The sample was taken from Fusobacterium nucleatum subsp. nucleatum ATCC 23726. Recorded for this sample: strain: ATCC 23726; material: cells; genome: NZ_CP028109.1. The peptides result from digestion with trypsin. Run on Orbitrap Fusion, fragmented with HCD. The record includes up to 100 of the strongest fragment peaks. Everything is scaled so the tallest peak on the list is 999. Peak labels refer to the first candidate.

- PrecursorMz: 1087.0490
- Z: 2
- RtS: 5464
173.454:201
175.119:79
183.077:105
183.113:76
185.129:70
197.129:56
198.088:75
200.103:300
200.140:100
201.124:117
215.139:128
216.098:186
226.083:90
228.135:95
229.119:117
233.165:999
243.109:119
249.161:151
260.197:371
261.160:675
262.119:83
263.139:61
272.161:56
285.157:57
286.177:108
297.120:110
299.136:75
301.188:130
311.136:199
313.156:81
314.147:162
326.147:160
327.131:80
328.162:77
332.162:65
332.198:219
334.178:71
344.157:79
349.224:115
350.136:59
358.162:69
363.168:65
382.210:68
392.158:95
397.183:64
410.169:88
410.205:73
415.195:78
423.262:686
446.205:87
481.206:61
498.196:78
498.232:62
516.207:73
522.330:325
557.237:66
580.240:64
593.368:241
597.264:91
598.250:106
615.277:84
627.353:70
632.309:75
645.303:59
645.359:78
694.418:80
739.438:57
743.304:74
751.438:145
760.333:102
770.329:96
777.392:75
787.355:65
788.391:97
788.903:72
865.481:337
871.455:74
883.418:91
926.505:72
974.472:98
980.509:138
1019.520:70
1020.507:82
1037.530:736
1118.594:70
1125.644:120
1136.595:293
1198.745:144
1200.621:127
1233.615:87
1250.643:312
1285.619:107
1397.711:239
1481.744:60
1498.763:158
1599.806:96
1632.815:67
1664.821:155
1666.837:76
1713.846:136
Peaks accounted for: [(260.197, "y2 +LK"), (423.262, "y3 +Y"), (522.330, "y4 +V"), (593.368, "y5 +A"), (694.418, "y6 +T"), (751.438, "y7 +G"), (865.481, "y8 +N"), (980.509, "y9 +D"), (1037.530, "y10 +G"), (1250.643, "y12 +NV"), (1397.711, "y13 +F"), (1498.763, "y14 +T"), (1599.806, "y15 +T"), (1713.846, "y16 +N"), (261.160, "b2 +FI"), (332.198, "b3 +A"), (1019.520, "y10-H2O"), (1020.507, "y10-NH3"), (1118.594, "y11-H2O"), (1233.615, "y12-NH3"), (1481.744, "y14-NH3"), (233.165, "a2"), (185.129, "int. IA"), (198.088, "int. NT-H2O"), (200.103, "int. AQ"), (216.098, "int. NT"), (243.109, "int. QN"), (262.119, "int. FN"), (263.139, "int. VY"), (272.161, "int. TAV"), (314.147, "int. AQN"), (326.147, "int. QNT-H2O"), (334.178, "int. AVY"), (344.157, "int. QNT"), (363.168, "int. TFN"), (415.195, "int. AQNT")]
Putative peptide: FIAQNTTFNVGDNGTAVYLK (firm, 99%)
Modified residues: none; Precursor mass error: -0.8 ppm; Matched intensity: 56%; Source protein: Outer membrane autotransporter barrel domain protein (HMPREF0397_1639, D5REK4); Species: Fusobacterium nucleatum; Order not shown by the fragments: F1-I2, N9-V10, L19-K20